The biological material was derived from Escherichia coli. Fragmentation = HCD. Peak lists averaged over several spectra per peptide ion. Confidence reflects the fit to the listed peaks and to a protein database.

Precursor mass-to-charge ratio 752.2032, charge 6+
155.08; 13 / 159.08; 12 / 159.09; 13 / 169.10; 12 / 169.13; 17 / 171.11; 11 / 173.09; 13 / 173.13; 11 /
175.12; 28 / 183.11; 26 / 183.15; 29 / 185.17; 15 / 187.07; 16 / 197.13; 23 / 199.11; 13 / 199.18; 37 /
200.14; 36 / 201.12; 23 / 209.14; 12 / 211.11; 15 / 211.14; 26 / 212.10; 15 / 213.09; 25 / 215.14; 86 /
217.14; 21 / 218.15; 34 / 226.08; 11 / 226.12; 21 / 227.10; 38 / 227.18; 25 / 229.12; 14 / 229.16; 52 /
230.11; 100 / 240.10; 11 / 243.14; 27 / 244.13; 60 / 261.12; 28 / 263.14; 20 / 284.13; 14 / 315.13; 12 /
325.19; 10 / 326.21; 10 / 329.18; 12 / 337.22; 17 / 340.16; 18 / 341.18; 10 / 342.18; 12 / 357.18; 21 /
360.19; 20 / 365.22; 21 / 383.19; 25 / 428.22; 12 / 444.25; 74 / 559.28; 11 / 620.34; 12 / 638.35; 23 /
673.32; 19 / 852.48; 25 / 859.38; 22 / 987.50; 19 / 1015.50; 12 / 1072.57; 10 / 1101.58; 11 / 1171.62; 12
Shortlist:
- LNEAEQVLDMFGDHFGLNIVHVPAEDRFLSALAGENDPEAK, probability 0.60
Fragment ions: 218.15 [y2], 444.25 [y4], 559.28 [y5], 673.32 [y6], 859.38 [y8], 1015.50 [y19++], 357.18 [b3], 428.22 [b4], 201.12 [y2-NH3], 211.11 [b2-NH3], 200.14 [a2], 329.18 [a3], 315.13 [int NEA]